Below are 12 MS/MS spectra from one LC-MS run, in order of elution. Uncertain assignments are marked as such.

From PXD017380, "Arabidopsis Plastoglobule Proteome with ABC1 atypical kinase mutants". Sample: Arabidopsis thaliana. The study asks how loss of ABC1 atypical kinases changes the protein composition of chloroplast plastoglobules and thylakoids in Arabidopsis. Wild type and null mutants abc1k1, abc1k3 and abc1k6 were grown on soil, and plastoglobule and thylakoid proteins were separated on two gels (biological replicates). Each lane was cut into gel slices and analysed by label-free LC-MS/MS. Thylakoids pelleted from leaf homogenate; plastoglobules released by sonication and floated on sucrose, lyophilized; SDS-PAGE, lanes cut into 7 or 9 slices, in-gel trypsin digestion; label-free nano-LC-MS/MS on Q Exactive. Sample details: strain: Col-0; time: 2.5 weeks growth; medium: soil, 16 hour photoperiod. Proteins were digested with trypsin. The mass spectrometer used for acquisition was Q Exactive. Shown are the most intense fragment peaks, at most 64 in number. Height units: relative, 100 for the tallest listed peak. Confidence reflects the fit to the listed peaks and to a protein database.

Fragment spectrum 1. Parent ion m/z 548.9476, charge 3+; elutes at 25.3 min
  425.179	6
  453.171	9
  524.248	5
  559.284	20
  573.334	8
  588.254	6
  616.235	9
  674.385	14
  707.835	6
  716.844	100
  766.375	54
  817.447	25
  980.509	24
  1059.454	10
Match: IVGEEHYE(+14.02)TAQQVK (confidence 90%)
Modifications: methylation on E8; From protein: ATP synthase subunit beta, chloroplastic (atpB, P19366); Organism: Arabidopsis thaliana
What each peak is:
| m/z | ion |
|---|---|
| 453.171 | internal GEEH |
| 559.284 | y9++ |
| 573.334 | y5+ |
| 674.385 | y6+ |
| 707.835 | y12-H2O++ |
| 716.844 | y12++ |
| 766.375 | y13++ |
| 817.447 | y7+ |
| 980.509 | y8+ |

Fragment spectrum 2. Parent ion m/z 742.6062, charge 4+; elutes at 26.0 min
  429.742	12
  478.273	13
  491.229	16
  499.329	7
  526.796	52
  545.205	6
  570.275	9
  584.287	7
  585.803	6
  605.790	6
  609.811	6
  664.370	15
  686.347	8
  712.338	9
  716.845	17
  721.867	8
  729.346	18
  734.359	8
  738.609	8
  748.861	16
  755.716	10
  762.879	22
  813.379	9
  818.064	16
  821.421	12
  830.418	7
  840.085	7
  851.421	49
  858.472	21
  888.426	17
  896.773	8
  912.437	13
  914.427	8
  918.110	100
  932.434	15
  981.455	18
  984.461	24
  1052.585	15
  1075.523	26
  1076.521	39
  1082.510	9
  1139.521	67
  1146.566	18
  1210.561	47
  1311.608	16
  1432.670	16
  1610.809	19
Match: SQAETGEIKGH(+57.02)YLNATAGTC(+57.02)EEM(+15.99)IKR (confidence 15%) / SQAETGEIK(+57.02)GHYLNATAGTC(+57.02)EEM(+15.99)IKR (confidence 10%) / SQAETGEIK(+57.02)GHYLNATAGTC(+57.02)EEM(+15.99)LKR (confidence 10%)
What each peak is, assuming the first:
| m/z | ion |
|---|---|
| 491.229 | y7++ |
| 605.790 | y10++ |
| 755.716 | y19+++ |
| 821.421 | y6+ |
| 851.421 | y22+++ |
| 918.110 | y24+++ |
| 981.455 | y7+ |
| 984.461 | b10-NH3+ |
| 1075.523 | y9-CH4SO+ |
| 1076.521 | y18++ |
| 1082.510 | y8+ |
| 1139.521 | y9+ |
| 1146.566 | y10-CH4SO+ |
| 1210.561 | y10+ |
| 1311.608 | y11+ |

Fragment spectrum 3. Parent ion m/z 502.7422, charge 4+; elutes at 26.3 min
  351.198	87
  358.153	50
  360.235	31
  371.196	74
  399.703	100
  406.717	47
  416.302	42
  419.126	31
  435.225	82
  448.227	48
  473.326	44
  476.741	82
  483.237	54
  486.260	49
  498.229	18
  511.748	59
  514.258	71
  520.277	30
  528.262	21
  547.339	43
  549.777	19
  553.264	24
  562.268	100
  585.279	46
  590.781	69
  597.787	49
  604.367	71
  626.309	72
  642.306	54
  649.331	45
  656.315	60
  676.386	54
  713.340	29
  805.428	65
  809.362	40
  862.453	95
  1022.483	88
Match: GHYLNATAGTC(+57.02)EEMIK(+57.02)R (confidence 35%) / GHYLNATAGTC(+57.02)EEMLK(+57.02)R (confidence 35%)
What each peak is, assuming the first:
| m/z | ion |
|---|---|
| 358.153 | b3+ |
| 360.235 | y2+ |
| 419.126 | internal C(+57.02)EE |
| 473.326 | y3+ |
| 498.229 | prec-H2O++++ |
| 511.748 | y7++ |
| 528.262 | internal HYLN |
| 553.264 | y8-H2O++ |
| 562.268 | y8++ |
| 585.279 | b5+ |
| 590.781 | y9++ |
| 604.367 | y4+ |
| 626.309 | y10++ |
| 656.315 | b6+ |
| 862.453 | y6+ |
| 1022.483 | y7+ |

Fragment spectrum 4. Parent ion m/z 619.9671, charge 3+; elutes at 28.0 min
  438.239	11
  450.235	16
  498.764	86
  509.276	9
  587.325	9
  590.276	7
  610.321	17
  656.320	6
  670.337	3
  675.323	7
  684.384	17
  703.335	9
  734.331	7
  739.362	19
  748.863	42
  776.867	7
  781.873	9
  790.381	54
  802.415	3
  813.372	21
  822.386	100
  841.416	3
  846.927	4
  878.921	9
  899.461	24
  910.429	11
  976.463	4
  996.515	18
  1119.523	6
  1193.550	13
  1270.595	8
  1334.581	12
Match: TLM(+15.99)FRPADGNETAGAYK (confidence 99%)
Modifications: oxidation on M3
What each peak is:
| m/z | ion |
|---|---|
| 438.239 | y4+ |
| 509.276 | y5+ |
| 610.321 | y6+ |
| 675.323 | b12++ |
| 739.362 | y7+ |
| 748.863 | y14++ |
| 790.381 | y15-CH4SO++ |
| 813.372 | y15-H2O++ |
| 822.386 | y15++ |
| 846.927 | y16-CH4SO++ |
| 878.921 | y16++ |
| 910.429 | y9+ |
| 1119.523 | b10+ |
| 1193.550 | y12+ |

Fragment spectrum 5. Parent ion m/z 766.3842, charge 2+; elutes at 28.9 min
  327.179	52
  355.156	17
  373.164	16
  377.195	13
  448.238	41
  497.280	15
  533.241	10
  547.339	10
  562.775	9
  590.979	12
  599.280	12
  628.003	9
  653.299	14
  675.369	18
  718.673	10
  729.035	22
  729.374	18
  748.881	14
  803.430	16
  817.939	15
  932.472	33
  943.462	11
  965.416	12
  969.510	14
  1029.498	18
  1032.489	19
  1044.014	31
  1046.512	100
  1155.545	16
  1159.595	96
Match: ESGVINEQNLAE(+14.02)SK (confidence 40%) / ESGVINEQNIAE(+14.02)SK (confidence 40%)
What each peak is, assuming the first:
| m/z | ion |
|---|---|
| 355.156 | b4-H2O+ |
| 448.238 | y4+ |
| 675.369 | y6+ |
| 803.430 | y7+ |
| 932.472 | y8+ |
| 1029.498 | y9-NH3+ |
| 1046.512 | y9+ |
| 1155.545 | b11+ |
| 1159.595 | y10+ |

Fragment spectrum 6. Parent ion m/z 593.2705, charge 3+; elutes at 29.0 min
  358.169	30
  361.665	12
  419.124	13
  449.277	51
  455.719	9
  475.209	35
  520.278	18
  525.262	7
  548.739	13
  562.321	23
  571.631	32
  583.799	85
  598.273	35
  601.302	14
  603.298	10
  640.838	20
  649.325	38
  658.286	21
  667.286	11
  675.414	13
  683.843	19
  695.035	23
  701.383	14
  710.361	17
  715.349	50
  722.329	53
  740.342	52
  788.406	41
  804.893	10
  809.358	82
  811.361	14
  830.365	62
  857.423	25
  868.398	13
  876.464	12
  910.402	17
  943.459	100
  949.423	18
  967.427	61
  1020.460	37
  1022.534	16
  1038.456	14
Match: GHYLN(-17.03)ATAGTC(+57.02)EEMIK (confidence 20%) / GHYLN(-17.03)ATAGTC(+57.02)EEMLK (confidence 20%)
What each peak is, assuming the first:
| m/z | ion |
|---|---|
| 361.665 | b7-H2O++ |
| 419.124 | internal C(+57.02)EE |
| 475.209 | y8-H2O++ |
| 520.278 | y4+ |
| 649.325 | y5+ |
| 722.329 | b7-H2O+ |
| 740.342 | b7+ |
| 809.358 | y6+ |
| 811.361 | b8+ |
| 868.398 | b9+ |
| 910.402 | y7+ |
| 949.423 | y8-H2O+ |
| 967.427 | y8+ |
| 1020.460 | y9-H2O+ |
| 1038.456 | y9+ |

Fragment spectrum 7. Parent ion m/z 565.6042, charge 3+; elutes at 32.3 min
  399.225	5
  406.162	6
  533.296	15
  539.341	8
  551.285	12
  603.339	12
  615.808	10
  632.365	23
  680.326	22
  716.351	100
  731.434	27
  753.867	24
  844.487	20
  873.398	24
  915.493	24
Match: TSFEEWAKP(+15.99)GHFSR (confidence 35%)
What each peak is:
| m/z | ion |
|---|---|
| 406.162 | internal FEE |
| 551.285 | y9++ |
| 615.808 | y10++ |
| 680.326 | y11++ |
| 716.351 | y6+ |
| 753.867 | y12++ |
| 915.493 | y8+ |

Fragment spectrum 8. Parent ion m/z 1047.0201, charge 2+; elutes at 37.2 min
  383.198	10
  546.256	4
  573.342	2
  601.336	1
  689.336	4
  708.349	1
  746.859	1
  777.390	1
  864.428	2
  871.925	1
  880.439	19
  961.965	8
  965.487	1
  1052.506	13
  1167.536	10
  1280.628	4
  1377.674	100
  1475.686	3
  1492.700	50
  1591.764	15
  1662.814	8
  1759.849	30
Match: GIYPAVDPLDSTSTM(+15.99)LQP(+15.99)R (confidence 70%)
What each peak is:
| m/z | ion |
|---|---|
| 573.342 | a6+ |
| 601.336 | b6+ |
| 689.336 | y12++ |
| 746.859 | y13++ |
| 777.390 | y6+ |
| 864.428 | y7+ |
| 871.925 | y16-NH3++ |
| 880.439 | y16++ |
| 961.965 | y17++ |
| 965.487 | y8+ |
| 1052.506 | y9+ |
| 1167.536 | y10+ |
| 1280.628 | y11+ |
| 1377.674 | y12+ |
| 1475.686 | y13-NH3+ |
| 1492.700 | y13+ |
| 1591.764 | y14+ |
| 1662.814 | y15+ |
| 1759.849 | y16+ |

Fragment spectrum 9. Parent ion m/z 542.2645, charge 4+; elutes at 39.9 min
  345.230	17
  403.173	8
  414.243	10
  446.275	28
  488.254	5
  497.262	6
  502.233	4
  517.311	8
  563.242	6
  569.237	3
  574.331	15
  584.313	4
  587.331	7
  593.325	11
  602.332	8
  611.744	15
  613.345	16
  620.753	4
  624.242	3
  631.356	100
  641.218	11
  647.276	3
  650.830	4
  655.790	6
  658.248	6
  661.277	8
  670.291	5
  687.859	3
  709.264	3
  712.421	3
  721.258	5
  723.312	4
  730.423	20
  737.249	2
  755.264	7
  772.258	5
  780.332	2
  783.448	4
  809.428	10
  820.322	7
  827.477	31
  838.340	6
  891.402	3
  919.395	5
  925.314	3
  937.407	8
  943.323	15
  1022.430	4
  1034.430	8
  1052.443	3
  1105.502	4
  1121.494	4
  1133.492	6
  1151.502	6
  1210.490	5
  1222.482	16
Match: GMDVVDMGNPLSVPVGGATLGR with an aluminium ion in place of three protons (+23.958 Da); the site is not settled (confidence 90%)
From protein: ATP synthase subunit beta, chloroplastic (atpB, P19366); Organism: Arabidopsis thaliana
What each peak is:
| m/z | ion |
|---|---|
| 345.230 | y3+ |
| 403.173 | b4+ |
| 414.243 | y9++ |
| 446.275 | y4+ |
| 502.233 | b5+ |
| 517.311 | y5+ |
| 574.331 | y6+ |
| 613.345 | y7-H2O+ |
| 631.356 | y7+ |
| 641.218 | b6+ |
| 712.421 | y8-H2O+ |
| 730.423 | y8+ |
| 772.258 | b7+ |
| 827.477 | y9+ |
| 925.314 | b9-H2O+ |
| 943.323 | b9+ |
| 1222.482 | b12-H2O+ |

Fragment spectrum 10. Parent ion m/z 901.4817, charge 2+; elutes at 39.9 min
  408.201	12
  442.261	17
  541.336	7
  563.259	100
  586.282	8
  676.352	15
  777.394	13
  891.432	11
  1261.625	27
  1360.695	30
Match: LVSAAVEQLNTLPFYH (confidence 90%)
Modifications: none
What each peak is:
| m/z | ion |
|---|---|
| 442.261 | b5+ |
| 541.336 | b6+ |
| 563.259 | y4+ |
| 676.352 | y5+ |
| 777.394 | y6+ |
| 891.432 | y7+ |
| 1261.625 | y10+ |
| 1360.695 | y11+ |

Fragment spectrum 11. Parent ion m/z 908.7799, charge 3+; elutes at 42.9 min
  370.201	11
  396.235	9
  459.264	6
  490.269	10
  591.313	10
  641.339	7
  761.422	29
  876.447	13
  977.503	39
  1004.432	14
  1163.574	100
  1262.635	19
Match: AGAAVAAESSTGTWTTVWTDGLTSLDR (confidence 90%)
Modifications: none
What each peak is:
| m/z | ion |
|---|---|
| 370.201 | b5+ |
| 490.269 | y4+ |
| 591.313 | y5+ |
| 641.339 | b8+ |
| 761.422 | y7+ |
| 876.447 | y8+ |
| 977.503 | y9+ |
| 1163.574 | y10+ |
| 1262.635 | y11+ |

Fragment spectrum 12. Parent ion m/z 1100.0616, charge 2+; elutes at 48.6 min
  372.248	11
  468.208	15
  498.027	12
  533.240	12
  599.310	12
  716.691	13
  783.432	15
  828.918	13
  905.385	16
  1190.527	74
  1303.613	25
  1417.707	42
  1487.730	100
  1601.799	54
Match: ELQDIIAILGLDELS(+27.99)EEDR (confidence 35%)
What each peak is:
| m/z | ion |
|---|---|
| 468.208 | b4-H2O+ |
| 599.310 | b5+ |
| 783.432 | b7+ |
| 905.385 | y7+ |
| 1190.527 | y10+ |
| 1303.613 | y11+ |
| 1487.730 | y13+ |